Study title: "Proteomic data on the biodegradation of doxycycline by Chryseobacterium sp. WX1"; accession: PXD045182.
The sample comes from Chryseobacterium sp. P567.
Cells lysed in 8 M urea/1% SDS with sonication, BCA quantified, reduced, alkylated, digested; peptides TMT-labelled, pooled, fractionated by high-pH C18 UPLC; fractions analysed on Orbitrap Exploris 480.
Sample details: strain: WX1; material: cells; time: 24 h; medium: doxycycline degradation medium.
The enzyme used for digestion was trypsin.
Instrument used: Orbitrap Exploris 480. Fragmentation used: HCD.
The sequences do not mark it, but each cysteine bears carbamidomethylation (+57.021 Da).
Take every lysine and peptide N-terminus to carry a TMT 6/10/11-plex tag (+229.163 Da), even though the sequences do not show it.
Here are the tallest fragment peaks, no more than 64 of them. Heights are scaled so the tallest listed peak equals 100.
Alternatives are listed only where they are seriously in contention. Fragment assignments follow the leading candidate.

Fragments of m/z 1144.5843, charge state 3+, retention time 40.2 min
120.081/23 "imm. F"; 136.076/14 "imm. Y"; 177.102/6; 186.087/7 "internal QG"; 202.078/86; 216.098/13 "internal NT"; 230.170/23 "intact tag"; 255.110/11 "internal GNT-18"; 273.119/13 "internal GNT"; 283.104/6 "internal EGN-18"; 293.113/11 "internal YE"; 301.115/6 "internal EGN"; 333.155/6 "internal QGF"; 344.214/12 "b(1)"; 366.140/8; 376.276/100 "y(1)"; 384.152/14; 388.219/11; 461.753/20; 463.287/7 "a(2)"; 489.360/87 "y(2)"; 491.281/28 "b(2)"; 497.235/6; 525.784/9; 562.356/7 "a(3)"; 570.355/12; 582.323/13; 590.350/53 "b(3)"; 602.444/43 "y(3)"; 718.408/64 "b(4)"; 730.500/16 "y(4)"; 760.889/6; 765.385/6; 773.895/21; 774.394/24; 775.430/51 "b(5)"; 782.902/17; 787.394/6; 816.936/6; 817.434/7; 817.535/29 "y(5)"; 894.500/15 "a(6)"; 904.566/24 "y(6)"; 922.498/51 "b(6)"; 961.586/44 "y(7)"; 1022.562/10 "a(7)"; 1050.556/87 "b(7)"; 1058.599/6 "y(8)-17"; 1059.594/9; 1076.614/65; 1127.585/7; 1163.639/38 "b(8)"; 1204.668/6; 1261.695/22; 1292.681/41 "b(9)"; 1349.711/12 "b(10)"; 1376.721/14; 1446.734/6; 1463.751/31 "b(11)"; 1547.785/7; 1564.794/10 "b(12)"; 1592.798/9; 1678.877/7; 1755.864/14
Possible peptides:
1) NFVQGFQIEGNTIYESDGQNGSSQILK, 99%
Elemental formula: C145[13C]8H237N37[15N]2O50
Monoisotopic mass: 3430.7411 Da
Precursor mass error: -2.9 ppm
Observed mass: 3430.731 Da